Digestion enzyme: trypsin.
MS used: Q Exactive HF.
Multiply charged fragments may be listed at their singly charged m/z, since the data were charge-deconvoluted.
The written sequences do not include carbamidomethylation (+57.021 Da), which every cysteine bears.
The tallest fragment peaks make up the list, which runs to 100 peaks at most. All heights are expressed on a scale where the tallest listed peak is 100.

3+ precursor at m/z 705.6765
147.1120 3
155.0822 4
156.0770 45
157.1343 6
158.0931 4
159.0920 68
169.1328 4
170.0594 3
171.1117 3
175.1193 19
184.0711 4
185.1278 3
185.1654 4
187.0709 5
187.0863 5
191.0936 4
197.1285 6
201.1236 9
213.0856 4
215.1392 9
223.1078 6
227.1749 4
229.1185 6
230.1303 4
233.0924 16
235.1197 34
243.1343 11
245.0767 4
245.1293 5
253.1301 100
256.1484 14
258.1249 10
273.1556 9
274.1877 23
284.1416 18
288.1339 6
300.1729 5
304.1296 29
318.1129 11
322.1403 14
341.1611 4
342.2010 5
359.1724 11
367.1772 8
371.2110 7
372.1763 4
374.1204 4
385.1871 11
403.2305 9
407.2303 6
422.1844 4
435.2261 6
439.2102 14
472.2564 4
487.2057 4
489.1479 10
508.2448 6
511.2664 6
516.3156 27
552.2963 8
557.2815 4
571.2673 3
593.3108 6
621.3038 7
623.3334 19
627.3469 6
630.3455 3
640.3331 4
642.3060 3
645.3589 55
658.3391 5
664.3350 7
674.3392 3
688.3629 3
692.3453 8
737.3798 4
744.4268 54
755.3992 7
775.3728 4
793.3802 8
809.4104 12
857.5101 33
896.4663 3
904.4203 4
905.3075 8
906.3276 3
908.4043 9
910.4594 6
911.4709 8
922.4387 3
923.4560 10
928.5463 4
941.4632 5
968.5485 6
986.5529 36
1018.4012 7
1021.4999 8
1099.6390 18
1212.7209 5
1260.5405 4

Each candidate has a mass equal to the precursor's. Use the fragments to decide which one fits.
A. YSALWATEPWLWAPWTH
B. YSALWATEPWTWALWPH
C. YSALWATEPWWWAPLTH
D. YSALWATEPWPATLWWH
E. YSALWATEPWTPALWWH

Select B (YSALWATEPWTWALWPH). b and y ions matched: 8 for A, 12 for B, 8 for C, 8 for D and 9 for E.

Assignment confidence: 0.99
Peak identities:
y1 156.0770
Imm-W 159.0920
a2 223.1078
b2-H2O 233.0924
y2-H2O 235.1197
y2 253.1301
b3-H2O 304.1296
b3 322.1403
int(WAT-H2O) 341.1611
int(WAT) 359.1724
int(PWT-H2O) 367.1772
int(ALW) 371.2110
int(PWT) 385.1871
a4 407.2303
b4 435.2261
y3 439.2102
int(LWAT) 472.2564
y4 552.2963
int(PWTW) 571.2673
a5 593.3108
b5 621.3038
y5 623.3334
int(PWTWA) 642.3060
b6 692.3453
b7-H2O 775.3728
y6 809.4104
b8-H2O 904.4203
y7 910.4594
b8 922.4387